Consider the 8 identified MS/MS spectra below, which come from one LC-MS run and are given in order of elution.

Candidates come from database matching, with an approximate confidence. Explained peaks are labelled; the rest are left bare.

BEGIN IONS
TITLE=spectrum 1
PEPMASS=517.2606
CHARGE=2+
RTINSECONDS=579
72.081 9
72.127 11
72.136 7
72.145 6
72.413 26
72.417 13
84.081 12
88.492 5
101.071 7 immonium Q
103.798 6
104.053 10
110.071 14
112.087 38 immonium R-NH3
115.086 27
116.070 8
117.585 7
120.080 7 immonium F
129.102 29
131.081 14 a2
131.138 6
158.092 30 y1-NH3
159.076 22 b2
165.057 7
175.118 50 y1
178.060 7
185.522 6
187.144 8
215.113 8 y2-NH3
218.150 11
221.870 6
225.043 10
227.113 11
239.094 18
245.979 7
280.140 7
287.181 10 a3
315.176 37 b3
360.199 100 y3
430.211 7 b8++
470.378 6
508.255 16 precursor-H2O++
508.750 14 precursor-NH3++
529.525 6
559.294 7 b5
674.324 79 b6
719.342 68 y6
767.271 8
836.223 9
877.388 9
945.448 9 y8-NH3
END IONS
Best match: ASRPFDQGR - fairly high, 95%
Source protein: 3-oxoacyl-[acyl-carrier-protein] synthase 2 (fabF, A0A0K2GCE9)
Location: 223-231

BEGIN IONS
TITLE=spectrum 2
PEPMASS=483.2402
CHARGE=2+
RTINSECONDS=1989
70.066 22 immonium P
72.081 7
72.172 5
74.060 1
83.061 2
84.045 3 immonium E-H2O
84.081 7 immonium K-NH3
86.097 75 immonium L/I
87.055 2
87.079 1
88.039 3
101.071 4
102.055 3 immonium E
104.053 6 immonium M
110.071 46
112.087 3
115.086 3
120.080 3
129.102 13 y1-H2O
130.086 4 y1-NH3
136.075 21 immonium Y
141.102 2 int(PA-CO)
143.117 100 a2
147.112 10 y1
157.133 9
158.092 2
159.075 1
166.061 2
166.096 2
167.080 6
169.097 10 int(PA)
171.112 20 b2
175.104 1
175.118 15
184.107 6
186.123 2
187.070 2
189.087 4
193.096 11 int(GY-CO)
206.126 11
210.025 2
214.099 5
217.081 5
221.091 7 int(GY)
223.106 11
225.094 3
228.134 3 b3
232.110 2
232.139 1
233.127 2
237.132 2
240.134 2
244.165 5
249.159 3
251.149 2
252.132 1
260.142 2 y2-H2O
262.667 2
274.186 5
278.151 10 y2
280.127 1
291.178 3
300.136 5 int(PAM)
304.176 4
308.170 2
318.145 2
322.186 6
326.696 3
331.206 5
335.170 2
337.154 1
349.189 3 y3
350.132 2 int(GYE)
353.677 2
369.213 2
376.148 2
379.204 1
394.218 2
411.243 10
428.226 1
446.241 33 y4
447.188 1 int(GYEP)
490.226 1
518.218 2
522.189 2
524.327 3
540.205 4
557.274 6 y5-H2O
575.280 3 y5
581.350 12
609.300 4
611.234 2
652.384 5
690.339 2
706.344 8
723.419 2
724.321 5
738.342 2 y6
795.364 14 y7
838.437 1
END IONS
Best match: GLGYEPAMK - high, 99%
Source protein: 1-deoxy-D-xylulose-5-phosphate synthase (dxs, A0A0K2G973)
Location: 282-290

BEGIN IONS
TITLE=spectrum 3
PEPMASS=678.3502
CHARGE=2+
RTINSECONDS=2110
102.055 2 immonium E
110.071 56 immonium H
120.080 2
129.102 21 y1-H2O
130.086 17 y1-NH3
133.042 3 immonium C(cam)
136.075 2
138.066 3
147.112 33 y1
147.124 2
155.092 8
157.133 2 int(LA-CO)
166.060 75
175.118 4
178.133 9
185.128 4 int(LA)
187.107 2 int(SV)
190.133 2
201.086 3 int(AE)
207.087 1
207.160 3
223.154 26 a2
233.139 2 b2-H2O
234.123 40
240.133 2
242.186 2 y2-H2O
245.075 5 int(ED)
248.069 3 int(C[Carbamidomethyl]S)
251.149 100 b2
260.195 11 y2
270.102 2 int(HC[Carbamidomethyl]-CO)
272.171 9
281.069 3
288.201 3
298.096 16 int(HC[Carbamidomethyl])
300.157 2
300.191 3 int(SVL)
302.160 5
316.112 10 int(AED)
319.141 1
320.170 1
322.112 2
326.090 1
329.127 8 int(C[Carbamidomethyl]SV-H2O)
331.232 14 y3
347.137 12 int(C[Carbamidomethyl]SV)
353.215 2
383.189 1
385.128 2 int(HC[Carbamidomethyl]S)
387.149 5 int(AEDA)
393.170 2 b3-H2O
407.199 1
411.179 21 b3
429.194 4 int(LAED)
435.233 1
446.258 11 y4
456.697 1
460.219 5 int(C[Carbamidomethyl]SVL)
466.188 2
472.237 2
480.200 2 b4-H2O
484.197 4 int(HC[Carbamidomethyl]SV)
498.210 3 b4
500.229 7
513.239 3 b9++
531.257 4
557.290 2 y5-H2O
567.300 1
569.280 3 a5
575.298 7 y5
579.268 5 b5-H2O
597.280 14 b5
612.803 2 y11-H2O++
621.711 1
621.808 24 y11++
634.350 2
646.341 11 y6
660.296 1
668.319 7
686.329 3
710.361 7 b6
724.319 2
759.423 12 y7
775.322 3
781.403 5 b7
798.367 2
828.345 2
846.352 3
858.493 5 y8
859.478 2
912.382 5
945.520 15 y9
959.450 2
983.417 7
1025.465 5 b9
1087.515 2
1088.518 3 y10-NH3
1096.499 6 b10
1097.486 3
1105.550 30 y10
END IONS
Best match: IHC[Carbamidomethyl]SVLAEDAIK - high, 99%
Source protein: Iron-sulfur cluster assembly scaffold protein IscU (iscU, A0A0K2GID4)
Location: 103-114

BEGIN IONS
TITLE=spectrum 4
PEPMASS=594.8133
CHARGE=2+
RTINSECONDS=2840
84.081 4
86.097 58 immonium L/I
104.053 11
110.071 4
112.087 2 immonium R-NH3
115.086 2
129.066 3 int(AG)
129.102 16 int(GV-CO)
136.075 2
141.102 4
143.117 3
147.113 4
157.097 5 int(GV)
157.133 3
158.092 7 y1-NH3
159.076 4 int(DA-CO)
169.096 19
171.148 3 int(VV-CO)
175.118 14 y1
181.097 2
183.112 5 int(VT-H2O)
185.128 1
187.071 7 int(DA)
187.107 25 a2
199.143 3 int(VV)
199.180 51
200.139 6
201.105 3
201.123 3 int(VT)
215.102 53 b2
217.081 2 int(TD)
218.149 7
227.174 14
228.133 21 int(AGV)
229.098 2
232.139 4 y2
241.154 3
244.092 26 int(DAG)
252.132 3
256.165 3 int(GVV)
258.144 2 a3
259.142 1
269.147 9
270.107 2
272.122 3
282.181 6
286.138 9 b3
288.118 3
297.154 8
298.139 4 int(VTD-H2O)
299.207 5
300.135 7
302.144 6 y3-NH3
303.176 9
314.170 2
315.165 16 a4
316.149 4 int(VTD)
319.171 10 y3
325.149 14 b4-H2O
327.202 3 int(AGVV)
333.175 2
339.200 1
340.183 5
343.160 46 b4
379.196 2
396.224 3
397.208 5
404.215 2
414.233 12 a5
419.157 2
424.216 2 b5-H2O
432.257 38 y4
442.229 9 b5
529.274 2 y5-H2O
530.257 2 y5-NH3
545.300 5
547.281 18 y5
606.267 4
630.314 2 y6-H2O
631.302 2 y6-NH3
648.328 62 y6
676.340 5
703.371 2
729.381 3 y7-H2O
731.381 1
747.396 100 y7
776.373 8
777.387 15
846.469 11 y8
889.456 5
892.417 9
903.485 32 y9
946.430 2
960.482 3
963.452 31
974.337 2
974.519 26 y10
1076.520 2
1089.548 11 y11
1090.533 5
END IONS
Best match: VDAGVVTDLSGR - high, 99%
Source protein: Penicillin-binding protein activator LpoB (NITMOv2_3177, A0A0K2GF46)
Location: 31-42
Probable co-eluting peptide: MPALGLSDADAK, charge 2, m/z 594.80; its peaks: 147.113 is y1, 218.149 is y2, 229.098 is b2, 300.135 is b3, 333.175 is y3, 404.215 is y4, 606.267 is y6, 776.373 is y8, 889.456 is y9

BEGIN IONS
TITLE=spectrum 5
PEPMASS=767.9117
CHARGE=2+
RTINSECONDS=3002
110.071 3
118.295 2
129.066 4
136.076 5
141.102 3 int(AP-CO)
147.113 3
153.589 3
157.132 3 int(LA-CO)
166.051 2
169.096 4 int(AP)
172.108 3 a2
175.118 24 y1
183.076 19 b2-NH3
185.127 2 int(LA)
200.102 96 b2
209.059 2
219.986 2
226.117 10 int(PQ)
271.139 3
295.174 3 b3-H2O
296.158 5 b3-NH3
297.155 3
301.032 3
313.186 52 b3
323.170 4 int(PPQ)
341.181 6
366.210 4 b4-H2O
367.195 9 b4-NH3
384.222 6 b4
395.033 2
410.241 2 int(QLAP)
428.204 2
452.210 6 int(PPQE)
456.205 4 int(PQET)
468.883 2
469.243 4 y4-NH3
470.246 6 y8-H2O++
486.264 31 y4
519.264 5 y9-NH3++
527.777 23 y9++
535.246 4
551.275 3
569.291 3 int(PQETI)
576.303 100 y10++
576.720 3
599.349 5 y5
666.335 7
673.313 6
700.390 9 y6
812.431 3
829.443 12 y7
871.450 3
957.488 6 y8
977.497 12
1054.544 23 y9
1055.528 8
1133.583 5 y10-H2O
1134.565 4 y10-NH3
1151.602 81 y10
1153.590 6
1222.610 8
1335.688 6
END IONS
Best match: AQLAPPQETIPVDR - high, 99%
Source protein: Endonuclease MutS2 (mutS, A0A0K2GA17)
Location: 641-654

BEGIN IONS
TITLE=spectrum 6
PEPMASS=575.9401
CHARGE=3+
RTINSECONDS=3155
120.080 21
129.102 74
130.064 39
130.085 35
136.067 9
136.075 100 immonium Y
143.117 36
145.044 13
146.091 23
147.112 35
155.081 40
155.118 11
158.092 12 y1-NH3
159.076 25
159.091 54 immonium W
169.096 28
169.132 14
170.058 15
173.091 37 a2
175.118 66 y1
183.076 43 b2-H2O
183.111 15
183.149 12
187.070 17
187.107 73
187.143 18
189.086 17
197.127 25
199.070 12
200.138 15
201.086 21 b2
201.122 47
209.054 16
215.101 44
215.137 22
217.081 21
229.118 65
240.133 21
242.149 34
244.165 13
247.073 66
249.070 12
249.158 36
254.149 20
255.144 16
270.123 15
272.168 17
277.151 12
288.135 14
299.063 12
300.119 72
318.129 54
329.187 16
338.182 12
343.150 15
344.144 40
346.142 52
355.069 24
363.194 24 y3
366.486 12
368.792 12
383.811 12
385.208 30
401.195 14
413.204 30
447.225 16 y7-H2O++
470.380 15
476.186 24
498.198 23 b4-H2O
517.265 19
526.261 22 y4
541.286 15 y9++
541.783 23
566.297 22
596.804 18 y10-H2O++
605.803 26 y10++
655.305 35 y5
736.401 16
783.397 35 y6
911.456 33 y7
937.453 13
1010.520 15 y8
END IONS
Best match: EAEWEAVQKEYSTR - high, 99%
Source protein: Transcription termination/antitermination protein NusA (nusA, A0A0K2GIS2)
Location: 120-133

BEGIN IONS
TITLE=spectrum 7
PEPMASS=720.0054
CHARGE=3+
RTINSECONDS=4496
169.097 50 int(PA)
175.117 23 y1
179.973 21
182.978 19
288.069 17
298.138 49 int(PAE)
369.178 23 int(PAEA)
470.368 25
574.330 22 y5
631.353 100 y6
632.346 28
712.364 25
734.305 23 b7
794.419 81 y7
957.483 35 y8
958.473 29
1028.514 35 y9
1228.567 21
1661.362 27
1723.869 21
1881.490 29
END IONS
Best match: DTM[Oxidation]GELAVPAEAYYGVQTAR - fairly high, 90%
Source protein: Fumarate hydratase class II (fumC, A0A0K2GC26)
Location: 24-43

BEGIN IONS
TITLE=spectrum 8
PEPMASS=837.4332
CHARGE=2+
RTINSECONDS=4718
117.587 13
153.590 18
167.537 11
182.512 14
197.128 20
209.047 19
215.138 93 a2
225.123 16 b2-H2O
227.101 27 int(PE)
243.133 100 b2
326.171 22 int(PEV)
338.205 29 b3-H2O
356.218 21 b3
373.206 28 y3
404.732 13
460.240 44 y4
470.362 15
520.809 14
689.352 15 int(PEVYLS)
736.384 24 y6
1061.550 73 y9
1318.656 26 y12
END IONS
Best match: ELLAADPEVYLSPEK - fairly high, 90%
Source protein: Aconitate hydratase A (acnA, A0A0K2G845)
Location: 289-303

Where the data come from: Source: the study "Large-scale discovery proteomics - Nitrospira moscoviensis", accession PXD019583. Organism(s): Nitrospira moscoviensis. The protease here was trypsin. Mass spectrometer: Q Exactive.